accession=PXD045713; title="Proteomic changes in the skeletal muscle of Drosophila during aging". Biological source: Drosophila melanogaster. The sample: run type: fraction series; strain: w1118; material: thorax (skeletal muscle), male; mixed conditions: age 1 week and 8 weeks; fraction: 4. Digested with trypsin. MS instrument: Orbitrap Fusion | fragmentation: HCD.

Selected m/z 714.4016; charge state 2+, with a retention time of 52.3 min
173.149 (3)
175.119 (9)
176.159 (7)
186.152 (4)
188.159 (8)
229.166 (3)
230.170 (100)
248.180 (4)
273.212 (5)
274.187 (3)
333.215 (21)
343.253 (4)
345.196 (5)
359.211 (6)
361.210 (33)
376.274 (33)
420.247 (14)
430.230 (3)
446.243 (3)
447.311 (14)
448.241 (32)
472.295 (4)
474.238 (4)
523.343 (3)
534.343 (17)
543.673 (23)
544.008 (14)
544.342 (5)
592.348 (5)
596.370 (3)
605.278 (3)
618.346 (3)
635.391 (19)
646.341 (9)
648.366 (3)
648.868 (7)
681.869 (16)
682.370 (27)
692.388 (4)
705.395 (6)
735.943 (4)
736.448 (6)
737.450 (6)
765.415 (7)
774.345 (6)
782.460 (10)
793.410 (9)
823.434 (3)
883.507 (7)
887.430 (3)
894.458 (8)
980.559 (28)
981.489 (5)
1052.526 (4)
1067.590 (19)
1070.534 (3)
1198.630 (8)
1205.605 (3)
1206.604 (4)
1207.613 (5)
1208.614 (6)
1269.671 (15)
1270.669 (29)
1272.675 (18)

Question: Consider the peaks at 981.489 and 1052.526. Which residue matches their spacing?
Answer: That is a gap of 71.037, so it matches alanine (A) (residue mass 71.037).

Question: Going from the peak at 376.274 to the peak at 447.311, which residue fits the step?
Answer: The peaks are 71.037 apart, matching alanine (A) with residue mass 71.037.

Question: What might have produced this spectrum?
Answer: [TMT6plex]-MSPTFTSAK[TMT6plex]
Estimated confidence: high
Alternatives: none in contention

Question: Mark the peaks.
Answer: intact tag 230.170, a1 333.215, b1 361.210, y1 376.274, a2 420.247, b2-18 430.230, y2 447.311, b2 448.241, y3 534.343, a4 618.346, y4 635.391, b4 646.341, precursor-18(2+) 705.395, a5 765.415, y5 782.460, b5 793.410, y6 883.507, b6 894.458, y7 980.559, b7 981.489, b8 1052.526, y8 1067.590